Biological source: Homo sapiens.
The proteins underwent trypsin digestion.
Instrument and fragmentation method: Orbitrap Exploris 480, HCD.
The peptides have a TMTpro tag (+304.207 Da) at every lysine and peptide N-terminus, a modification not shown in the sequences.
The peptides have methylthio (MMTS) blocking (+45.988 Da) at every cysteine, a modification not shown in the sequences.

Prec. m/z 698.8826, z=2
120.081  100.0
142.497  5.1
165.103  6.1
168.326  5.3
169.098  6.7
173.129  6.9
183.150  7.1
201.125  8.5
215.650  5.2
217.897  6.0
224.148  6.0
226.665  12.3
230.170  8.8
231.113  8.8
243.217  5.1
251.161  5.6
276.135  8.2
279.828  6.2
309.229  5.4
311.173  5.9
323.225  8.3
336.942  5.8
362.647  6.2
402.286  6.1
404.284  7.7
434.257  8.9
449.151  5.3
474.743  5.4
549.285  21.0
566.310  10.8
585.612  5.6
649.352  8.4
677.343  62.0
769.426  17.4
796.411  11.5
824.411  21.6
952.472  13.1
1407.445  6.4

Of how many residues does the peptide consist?
A total of 9 residues.

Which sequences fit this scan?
{"EDQFQLSLL": 0.95}

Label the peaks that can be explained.
immonium F = 120.08, internal LS-28 = 173.13, internal LS = 201.13, internal QF = 276.14, b1 = 434.26, b2 = 549.29, a3 = 649.35, b3 = 677.34, a4 = 796.41, b4 = 824.41, b5 = 952.47

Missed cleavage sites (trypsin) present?
None were missed.

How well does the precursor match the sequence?
The calculated m/z is 698.8858, so the error is -4.6 ppm.